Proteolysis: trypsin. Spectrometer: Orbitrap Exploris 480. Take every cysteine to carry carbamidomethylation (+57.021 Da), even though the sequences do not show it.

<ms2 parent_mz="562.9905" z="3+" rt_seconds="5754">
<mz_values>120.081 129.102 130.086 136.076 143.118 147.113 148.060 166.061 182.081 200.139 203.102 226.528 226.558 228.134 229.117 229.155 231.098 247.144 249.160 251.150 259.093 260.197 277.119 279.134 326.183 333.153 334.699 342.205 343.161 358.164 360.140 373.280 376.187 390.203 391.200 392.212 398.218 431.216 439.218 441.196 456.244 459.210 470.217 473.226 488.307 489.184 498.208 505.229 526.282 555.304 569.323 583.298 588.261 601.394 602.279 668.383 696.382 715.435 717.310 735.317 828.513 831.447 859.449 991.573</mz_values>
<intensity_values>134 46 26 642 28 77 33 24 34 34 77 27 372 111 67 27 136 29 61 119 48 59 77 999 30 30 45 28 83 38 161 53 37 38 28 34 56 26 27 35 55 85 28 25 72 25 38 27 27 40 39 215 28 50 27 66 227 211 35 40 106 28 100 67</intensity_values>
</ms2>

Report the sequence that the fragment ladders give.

Converting the precursor at m/z 562.9905 (3+) to neutral mass gives 1685.950 Da.

y ladder as read from the C-terminus, with water plus a proton (19.018) as the base:
y1 147.113: +128.095 = K
y2 260.197: +113.084 = L/I
y3 373.280: +113.083 = L/I
y4 488.307: +115.027 = D
y5 601.394: +113.087 = L/I
y6 715.435: +114.041 = N
y7 828.513: +113.078 = L/I
y8 991.573: +163.060 = Y
How far from the last y ion to MH+? 695.38 = a stretch of undetermined residues

The b ions, taken from the N-terminus, build up from a proton (1.007):
b2 251.150: +250.143 = a gap that fits H + L/I (order open)
b3 398.218: +147.068 = F
b4 526.282: +128.064 = Q
b5 583.298: +57.016 = G
b6 696.382: +113.084 = L/I
b7 859.449: +163.067 = Y

Reading, N- to C-terminus: [gap 250.143]FQGLYLNLDLLK (unresolved stretches are given as masses). L = Leu or Ile.

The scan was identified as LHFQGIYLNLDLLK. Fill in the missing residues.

The gap of 250.143 is LH, calculated 250.143.
Whole peptide: calculated 1685.950 Da, measured 1685.950.

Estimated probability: 99%
Assigned peaks:
ion	m/z
y1	147.113
y2	260.197
y3	373.280
y4	488.307
y5	601.394
y6	715.435
y7	828.513
y8	991.573
b2	251.150
b3	398.218
b4	526.282
b5	583.298
b6	696.382
b7	859.449
y1-H2O	129.102
y1-NH3	130.086
a5	555.304
a6	668.383
a7	831.447
FQG internal	333.153
LDL internal	342.205
NLD internal	343.161
YLN internal	391.200
LNLD internal	456.244
HFQG internal	470.217
F immonium	120.081
Y immonium	136.076